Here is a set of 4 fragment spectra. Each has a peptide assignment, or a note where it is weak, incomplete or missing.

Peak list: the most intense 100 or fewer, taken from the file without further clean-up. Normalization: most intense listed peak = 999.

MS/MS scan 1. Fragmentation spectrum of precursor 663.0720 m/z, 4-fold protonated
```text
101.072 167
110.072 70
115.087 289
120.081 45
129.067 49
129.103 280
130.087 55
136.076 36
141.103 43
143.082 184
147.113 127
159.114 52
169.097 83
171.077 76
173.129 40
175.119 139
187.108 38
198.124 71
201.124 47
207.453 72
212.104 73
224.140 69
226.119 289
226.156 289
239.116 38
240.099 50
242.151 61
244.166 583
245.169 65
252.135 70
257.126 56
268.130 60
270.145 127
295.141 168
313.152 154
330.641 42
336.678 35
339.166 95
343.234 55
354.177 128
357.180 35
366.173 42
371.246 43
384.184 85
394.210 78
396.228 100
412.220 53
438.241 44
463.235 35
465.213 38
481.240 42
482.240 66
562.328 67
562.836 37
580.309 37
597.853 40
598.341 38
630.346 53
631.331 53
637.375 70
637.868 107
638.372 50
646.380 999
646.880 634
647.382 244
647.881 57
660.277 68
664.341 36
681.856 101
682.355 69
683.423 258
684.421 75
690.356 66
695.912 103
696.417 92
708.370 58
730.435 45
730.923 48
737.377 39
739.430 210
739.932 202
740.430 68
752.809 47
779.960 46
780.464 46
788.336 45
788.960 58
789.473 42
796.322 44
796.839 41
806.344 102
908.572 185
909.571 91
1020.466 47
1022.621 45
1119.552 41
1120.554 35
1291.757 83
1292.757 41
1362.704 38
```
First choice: KPST[+79.9663]PSQPQQQPQQHELSAEVPK [0.50]; or KPS[+79.9663]TPSQPQQQPQQHELSAEVPK [0.40]
Positional isomers that this scan does not fully resolve.
Protein: G2/M phase checkpoint control protein Sum2 (NCU03366, Q7RX24)
Peak labels under the best match:
imm Q 101.072
imm H 110.072
y1-H2O 129.103
y1-NH3 130.087
y1 147.113
b2 226.156
y2 244.166
y2 isotope 245.169
internal PSQ-H2O 295.141
internal PSQ 313.152
b6-H2O++ 330.641
y3 343.234
internal QPQ 354.177
b4-H3PO4 396.228
internal QPQQ 482.240
b6-H3PO4 580.309
y6 630.346
b6-H2O 660.277
y12++ 681.856
y12++ isotope 682.355
b7-H3PO4 708.370
y13-NH3++ 737.377
b7-H2O 788.336
b7 806.344
y12 1362.704

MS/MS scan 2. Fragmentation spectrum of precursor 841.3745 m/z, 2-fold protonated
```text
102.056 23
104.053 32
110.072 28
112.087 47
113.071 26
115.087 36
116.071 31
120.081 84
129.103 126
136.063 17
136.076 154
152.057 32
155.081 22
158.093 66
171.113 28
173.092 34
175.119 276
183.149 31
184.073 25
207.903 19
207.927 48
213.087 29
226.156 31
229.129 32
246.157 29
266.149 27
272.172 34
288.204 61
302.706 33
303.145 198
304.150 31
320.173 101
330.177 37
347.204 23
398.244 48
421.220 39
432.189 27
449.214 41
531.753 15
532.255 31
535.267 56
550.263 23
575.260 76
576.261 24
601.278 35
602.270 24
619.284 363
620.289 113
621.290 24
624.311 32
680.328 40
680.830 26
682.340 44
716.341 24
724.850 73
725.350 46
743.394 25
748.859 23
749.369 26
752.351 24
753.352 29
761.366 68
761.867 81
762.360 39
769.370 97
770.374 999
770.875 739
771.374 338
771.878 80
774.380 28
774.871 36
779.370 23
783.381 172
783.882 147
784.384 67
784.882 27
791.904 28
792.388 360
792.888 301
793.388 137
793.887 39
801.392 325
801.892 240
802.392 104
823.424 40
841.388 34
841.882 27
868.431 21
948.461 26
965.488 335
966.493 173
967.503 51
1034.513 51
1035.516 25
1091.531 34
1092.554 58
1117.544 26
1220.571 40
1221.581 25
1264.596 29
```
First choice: YRETS[+79.9663]PVSFGMTAR [0.99]
Elemental formula: C69H109N20O25PS
Protein: Ribosome biogenesis protein Kri1 (NCU06409, Q7RWE9)
Order not shown by the fragments: Y1-R2, G10-M11
Peak labels:
imm E 102.056
imm M 104.053
imm R-NH3 112.087
imm F 120.081
imm Y 136.076
internal TA-H2O 155.081
y1-NH3 158.093
internal TA 173.092
y1 175.119
y2-NH3 229.129
y2 246.157
b2-NH3 303.145
b2-NH3 isotope 304.150
b2 320.173
y3-NH3 330.177
y3 347.204
a3 421.220
b3-NH3 432.189
b3 449.214
b4-H2O 532.255
y5 535.267
b4 550.263
b5-H3PO4 619.284
b5-H3PO4 isotope 620.289
b5-H3PO4 2nd isotope 621.290
y6 682.340
b6-H3PO4 716.341
y7-NH3 752.351
y7 769.370
precursor-H3PO4++ 792.388
precursor-H3PO4++ isotope 792.888
precursor-H3PO4++ 2nd isotope 793.388
precursor-H3PO4++ 3rd isotope 793.887
y8 868.431
y9-NH3 948.461
y9 965.488
y9 isotope 966.493
y9 2nd isotope 967.503
y10-H3PO4 1034.513
y10-H3PO4 isotope 1035.516
y12-H3PO4 1264.596

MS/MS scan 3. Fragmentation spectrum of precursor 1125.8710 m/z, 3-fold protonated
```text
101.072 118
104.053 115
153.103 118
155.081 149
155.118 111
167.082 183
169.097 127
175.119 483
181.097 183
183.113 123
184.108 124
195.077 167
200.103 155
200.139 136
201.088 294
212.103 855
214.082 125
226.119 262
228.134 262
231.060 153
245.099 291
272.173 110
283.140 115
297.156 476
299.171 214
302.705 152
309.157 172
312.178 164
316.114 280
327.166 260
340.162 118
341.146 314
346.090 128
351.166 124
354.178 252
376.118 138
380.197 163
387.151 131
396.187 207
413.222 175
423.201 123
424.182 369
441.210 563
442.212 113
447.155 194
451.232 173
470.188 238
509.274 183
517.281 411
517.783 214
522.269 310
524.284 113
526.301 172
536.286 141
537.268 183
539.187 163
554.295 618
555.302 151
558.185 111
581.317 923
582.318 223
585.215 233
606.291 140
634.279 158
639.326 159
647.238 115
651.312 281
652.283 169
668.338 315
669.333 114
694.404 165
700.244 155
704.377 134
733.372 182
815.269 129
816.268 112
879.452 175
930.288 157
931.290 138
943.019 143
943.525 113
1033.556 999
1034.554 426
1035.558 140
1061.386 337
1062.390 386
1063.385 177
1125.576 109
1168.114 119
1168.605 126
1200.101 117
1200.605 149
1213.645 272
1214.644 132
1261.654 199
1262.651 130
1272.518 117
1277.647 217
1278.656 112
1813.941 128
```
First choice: S[+79.9663]GSLNINPNPAGPGAAPTMIASPM[+15.9949]PGGQLPATHR [0.55]; or SGS[+79.9663]LNINPNPAGPGAAPTMIASPM[+15.9949]PGGQLPATHR [0.30]
Positional isomers that this scan does not fully resolve.
Protein: Spindle poison sensitivity protein Scp3 (NCU05007, Q7RWD0)
Peak labels under the best match:
imm Q 101.072
imm M 104.053
y1 175.119
internal GAA 200.103
internal GPG 212.103
b3-H3PO4 214.082
internal PAG 226.119
internal NPA 283.140
internal PGAA 297.156
internal GQL 299.171
internal PNP 309.157
y2 312.178
b4-H3PO4 327.166
internal NPAG 340.162
y3 413.222
internal NPNP 423.201
b5-H3PO4 441.210
b5-H3PO4 isotope 442.212
internal PAGPGA 451.232
y10++ 517.281
y10++ isotope 517.783
b5 539.187
b6-H3PO4 554.295
b6-H3PO4 isotope 555.302
y5 581.317
y5 isotope 582.318
y12++ 639.326
b7-H3PO4 668.338
y6 694.404
y10 1033.556
y10 isotope 1034.554
y10 2nd isotope 1035.558
y25++ 1200.101
y25++ isotope 1200.605
y12-CH4SO 1213.645
y12-CH4SO isotope 1214.644
y12 1277.647
y12 isotope 1278.656
y18-CH4SO 1813.941

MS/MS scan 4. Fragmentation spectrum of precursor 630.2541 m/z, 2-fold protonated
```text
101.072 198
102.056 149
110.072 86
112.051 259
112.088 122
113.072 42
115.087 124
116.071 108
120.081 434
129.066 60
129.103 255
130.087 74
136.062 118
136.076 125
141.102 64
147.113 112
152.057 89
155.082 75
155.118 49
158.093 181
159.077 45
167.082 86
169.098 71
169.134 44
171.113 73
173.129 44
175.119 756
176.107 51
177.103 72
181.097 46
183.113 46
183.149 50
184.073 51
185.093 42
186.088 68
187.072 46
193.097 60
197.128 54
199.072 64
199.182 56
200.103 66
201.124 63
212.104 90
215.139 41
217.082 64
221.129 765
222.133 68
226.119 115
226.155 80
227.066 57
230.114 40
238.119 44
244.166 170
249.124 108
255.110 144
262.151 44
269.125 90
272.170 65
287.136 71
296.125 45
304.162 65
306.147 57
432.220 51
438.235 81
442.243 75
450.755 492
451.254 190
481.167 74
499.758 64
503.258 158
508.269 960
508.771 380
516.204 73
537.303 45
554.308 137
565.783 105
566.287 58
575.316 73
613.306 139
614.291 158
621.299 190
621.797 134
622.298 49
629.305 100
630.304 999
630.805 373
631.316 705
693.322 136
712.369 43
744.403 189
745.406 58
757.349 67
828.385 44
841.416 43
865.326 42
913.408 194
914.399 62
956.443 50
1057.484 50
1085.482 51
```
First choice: TFGYGS[+79.9663]ESGFK [0.90]; or TFGYGSES[+79.9663]GFK [0.05]
Positional isomers that this scan does not fully resolve.
Elemental formula: C54H75N12O21P
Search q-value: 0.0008
Protein: SAC3/GANP/THP3 conserved domain-containing protein (NCU01288, V5IMZ5)
Order not shown by the fragments: T1-F2, Y4-E7, S8-F10
Peak labels under the best match:
imm E 102.056
imm F 120.081
y1-H2O 129.103
y1-NH3 130.087
imm Y 136.076
y1 147.113
a2 221.129
a2 isotope 222.133
b2 249.124
b3 306.147
y4 438.235
y7-H3PO4 693.322
y9-H3PO4 913.408

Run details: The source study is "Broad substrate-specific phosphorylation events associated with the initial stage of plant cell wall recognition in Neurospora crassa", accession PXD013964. organism=Neurospora crassa. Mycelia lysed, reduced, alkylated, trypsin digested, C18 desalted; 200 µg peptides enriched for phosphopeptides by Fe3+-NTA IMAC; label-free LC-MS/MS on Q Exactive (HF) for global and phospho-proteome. Digest: trypsin.